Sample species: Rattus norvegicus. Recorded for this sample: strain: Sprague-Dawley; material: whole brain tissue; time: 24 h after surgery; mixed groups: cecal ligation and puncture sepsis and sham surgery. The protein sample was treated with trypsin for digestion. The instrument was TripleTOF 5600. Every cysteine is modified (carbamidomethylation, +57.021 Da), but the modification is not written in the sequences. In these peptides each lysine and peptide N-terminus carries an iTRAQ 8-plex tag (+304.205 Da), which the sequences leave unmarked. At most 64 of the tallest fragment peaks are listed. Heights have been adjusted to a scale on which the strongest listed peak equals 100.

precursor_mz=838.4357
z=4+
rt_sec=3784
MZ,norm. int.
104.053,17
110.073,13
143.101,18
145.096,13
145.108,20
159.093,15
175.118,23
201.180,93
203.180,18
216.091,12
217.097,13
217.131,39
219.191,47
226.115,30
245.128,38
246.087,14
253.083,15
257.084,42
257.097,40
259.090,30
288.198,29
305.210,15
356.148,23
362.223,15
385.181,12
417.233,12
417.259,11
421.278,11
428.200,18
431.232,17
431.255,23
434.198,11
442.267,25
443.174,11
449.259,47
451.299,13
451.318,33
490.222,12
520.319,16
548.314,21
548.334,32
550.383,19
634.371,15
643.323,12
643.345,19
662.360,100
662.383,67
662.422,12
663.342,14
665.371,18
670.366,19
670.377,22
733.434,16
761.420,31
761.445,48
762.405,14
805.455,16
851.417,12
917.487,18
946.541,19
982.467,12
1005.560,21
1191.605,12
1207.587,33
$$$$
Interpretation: HLDYLIQATNETNVNIPQMADTLFER
Confidence: very likely
Monoisotopic mass: 3349.6919 Da | Bond coverage: 10 of 25 | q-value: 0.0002 | Protein: Clathrin coat assembly protein AP180 (Snap91, Q05140) | Position in protein: 41-66 | Species: Rattus norvegicus | Stretches of unproven order: L2-D3, I6-I16, P17-Q18, A20-D21, T22-L23, F24-E25
Fragment assignments: 175.12: y1, 226.12: y3(2+), 665.37: y5, 851.42: y7, 982.47: y8, 1207.59: y10, 442.27: b1, 670.38: b3, 417.23: b4(2+), 946.54: b5, 434.20: y3-17, 104.05: M immonium, 110.07: H immonium, 305.21: whole tag